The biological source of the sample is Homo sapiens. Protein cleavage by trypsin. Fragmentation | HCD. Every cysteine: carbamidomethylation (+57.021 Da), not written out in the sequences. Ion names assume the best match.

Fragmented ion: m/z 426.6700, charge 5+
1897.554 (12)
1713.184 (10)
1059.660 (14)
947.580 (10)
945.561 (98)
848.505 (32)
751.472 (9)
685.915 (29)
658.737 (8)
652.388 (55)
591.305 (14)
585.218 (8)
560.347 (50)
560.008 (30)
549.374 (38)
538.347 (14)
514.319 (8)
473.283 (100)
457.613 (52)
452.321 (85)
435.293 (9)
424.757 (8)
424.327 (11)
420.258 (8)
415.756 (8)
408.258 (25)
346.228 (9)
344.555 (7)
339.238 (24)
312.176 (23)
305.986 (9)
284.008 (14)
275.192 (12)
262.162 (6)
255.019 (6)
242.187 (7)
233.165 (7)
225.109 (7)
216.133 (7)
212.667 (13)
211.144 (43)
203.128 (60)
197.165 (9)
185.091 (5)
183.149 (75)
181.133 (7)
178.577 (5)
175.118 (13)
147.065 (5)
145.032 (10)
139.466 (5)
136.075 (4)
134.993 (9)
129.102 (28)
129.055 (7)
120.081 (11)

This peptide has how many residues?
The peptide is 19 residues long.

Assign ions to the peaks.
[(175.118, "y1 +R"), (312.176, "y2 +H"), (538.347, "y4 +LI"), (652.388, "y5 +N"), (848.505, "y7 +PV"), (424.757, "y7(2+)"), (945.561, "y8 +P"), (473.283, "y8(2+)"), (685.915, "y12(2+)"), (457.613, "y12(3+)"), (560.008, "y15(3+) +PPL"), (242.187, "b2 +KI"), (339.238, "b3 +P"), (452.321, "b4 +I"), (549.374, "b5 +P"), (275.192, "b5(2+)"), (435.293, "b4-NH3"), (424.327, "a4"), (183.149, "internal IP-CO"), (185.091, "internal PS"), (211.144, "internal IP"), (216.133, "internal SK"), (560.347, "y15(3+)+i")]

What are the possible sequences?
1. KIPIPPLPSKLPPVNLIHR, probability 99%